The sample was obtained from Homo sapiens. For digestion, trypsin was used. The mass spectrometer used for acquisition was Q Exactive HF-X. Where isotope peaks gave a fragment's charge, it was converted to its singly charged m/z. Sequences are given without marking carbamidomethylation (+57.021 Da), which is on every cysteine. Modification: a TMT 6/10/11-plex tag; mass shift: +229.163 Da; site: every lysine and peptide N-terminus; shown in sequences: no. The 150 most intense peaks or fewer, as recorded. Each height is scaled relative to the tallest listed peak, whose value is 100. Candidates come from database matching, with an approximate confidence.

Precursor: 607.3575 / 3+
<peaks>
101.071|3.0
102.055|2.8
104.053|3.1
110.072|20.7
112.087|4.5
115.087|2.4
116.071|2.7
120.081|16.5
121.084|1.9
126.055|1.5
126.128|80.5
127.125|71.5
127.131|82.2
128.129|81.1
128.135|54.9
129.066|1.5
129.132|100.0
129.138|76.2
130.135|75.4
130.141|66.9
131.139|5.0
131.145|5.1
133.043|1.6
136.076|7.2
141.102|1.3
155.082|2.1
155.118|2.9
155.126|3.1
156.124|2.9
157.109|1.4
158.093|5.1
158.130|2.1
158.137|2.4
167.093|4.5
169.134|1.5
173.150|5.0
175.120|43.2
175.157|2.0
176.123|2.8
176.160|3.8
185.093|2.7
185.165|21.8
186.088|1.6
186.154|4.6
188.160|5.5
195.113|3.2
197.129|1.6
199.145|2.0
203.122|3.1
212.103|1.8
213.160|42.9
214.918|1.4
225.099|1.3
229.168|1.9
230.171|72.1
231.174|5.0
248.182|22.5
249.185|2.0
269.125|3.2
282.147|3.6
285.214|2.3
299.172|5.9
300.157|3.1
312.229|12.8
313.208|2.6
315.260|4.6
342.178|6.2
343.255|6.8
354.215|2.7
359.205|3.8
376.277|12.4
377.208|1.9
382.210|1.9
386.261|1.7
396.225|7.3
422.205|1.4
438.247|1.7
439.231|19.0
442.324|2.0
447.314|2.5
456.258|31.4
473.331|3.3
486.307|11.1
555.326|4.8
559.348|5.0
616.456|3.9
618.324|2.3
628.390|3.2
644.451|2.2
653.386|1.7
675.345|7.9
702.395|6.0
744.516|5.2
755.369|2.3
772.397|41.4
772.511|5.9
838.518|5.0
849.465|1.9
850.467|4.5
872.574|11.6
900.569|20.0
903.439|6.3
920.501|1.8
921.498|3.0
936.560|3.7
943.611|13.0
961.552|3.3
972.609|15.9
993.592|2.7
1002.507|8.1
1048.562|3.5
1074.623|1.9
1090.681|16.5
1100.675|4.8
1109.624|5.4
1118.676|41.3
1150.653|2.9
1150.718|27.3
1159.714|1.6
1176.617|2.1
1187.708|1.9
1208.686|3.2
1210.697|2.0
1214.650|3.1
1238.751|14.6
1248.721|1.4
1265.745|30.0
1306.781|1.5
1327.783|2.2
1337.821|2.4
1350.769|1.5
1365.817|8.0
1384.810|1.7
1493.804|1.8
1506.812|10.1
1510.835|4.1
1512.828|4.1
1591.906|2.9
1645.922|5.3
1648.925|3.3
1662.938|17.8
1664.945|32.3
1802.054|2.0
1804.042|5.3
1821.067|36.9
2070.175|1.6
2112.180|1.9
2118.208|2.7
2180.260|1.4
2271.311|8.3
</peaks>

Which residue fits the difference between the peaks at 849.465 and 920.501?
The gap amounts to 71.036; the matching residue is alanine (A) at residue mass 71.037.

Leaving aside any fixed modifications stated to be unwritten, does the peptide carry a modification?
Negative.

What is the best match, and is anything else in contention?
GKQQAFFVPPSR
Confidence: high
Lower-ranked matches: nothing close

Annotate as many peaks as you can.
175.120 (y1), 359.205 (y3), 456.258 (y4), 555.326 (y5), 702.395 (y6), 849.465 (y7), 920.501 (y8), 1048.562 (y9), 1176.617 (y10), 644.451 (b2), 772.511 (b3), 900.569 (b4), 486.307 (b5 2+), 1118.676 (b6), 1265.745 (b7), 157.109 (y1-H2O), 158.093 (y1-NH3), 342.178 (y3-NH3), 438.247 (y4-H2O), 439.231 (y4-NH3), 1100.675 (b6-H2O), 1248.721 (b7-NH3), 616.456 (a2), 744.516 (a3), 872.574 (a4), 1090.681 (a6), 282.147 (int. PPS), 101.071 (immonium Q), 112.087 (immonium R-NH3), 120.081 (immonium F), 230.171 (tag ion), 126.128 (reporter ion), 127.125 (reporter ion), 127.131 (reporter ion), 128.129 (reporter ion), 128.135 (reporter ion), 129.132 (reporter ion), 129.138 (reporter ion), 130.135 (reporter ion), 130.141 (reporter ion), 131.139 (reporter ion), 131.145 (reporter ion), 121.084 (immonium F 13C), 176.123 (y1 13C), 231.174 (tag ion 13C)

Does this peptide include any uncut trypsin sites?
It contains 1, located after K2.

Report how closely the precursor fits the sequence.
Error in ppm: -0.2 (calculated m/z 607.3576).

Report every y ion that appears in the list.
y1, y3, y4, y5, y6, y7, y8, y9 and y10.

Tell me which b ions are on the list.
b2, b3, b4, b5, b6 and b7.